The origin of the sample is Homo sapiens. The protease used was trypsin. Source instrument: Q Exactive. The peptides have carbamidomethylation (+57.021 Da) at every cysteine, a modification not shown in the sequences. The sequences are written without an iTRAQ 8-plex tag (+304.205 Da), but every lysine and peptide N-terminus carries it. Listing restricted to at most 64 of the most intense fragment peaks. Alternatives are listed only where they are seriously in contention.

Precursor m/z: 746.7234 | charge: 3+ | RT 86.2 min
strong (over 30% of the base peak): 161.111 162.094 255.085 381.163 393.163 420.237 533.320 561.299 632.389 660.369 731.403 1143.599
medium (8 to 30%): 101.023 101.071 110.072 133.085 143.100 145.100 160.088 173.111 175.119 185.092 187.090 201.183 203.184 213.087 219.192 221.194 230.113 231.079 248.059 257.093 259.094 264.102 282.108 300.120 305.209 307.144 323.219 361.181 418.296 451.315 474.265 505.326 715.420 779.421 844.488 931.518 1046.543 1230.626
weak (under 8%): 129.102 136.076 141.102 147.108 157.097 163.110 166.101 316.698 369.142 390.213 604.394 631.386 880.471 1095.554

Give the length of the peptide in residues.
Residues: 18.

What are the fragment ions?
101.071,imm Q
175.119,y(1)
282.108,SPD-H2O internal
300.120,SPD internal
305.209,intact tag
361.181,y(3)
420.237,b(1)
474.265,y(4)
505.326,a(2)
533.320,b(2)
561.299,y(5)
604.394,a(3)
632.389,b(3)
660.369,y(6)
731.403,y(7)
779.421,b(4)
844.488,y(8)
880.471,b(5)
931.518,y(9)
1046.543,y(10)
1095.554,b(7)
1143.599,y(11)
1230.626,y(12)

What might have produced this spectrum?
DIVM[+15.9949]TQSPDSLAVSLGER
Estimated probability: 99%

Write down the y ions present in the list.
y1, y3, y4, y5, y6, y7, y8, y9, y10, y11 and y12.

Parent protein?
Immunoglobulin kappa variable 4-1 (IGKV4-1, P06312), residues 21 to 38.

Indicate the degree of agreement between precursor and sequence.
Theoretical m/z 746.7245; mass error -1.4 ppm.